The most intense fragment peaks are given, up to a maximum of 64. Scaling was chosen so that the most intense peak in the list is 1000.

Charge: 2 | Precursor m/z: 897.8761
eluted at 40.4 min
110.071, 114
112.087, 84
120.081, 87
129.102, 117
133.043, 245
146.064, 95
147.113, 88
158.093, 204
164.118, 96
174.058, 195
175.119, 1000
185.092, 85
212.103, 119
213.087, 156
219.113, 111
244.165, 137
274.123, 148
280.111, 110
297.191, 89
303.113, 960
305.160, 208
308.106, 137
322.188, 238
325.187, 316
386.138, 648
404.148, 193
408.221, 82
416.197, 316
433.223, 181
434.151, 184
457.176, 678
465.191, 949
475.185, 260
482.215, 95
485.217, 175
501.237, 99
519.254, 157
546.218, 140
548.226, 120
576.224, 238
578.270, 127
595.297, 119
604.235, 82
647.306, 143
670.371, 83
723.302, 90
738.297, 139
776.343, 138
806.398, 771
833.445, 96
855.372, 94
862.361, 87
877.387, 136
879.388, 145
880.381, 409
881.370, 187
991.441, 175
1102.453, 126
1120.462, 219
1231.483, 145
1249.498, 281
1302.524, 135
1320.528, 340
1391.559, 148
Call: [Acetyl]-METAAEENTEQSQER (0.99)
Modifications: acetylation on the N-terminus
Calculated mass: 1793.7374 Da
Precursor error: +0.1 ppm
Share of listed intensity explained: 31%
Organism: Homo sapiens
Precursor neutral mass: 1793.738 Da
Residues the ladder does not order: E2-T3, S12-E14
Annotation: 112.087 -> imm R-NH3, 146.064 -> a1+, 158.093 -> y1-NH3+, 174.058 -> b1+, 175.119 -> y1+, 386.138 -> b3-H2O+, 404.148 -> b3+, 457.176 -> b4-H2O+, 475.185 -> b4+, 501.237 -> y4-H2O+, 519.254 -> y4+, 546.218 -> b5+, 647.306 -> y5+, 776.343 -> y6+, 877.387 -> y7+, 991.441 -> y8+

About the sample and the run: The material is from Homo sapiens. Recorded for this sample: clinical group: histologically normal; time: adult; material: retina; extract: SDS-PAGE gel protein fractionation; method: gel fractionation, LTQ Orbitrap Elite; fraction: 19. The data were collected using HCD fragmentation.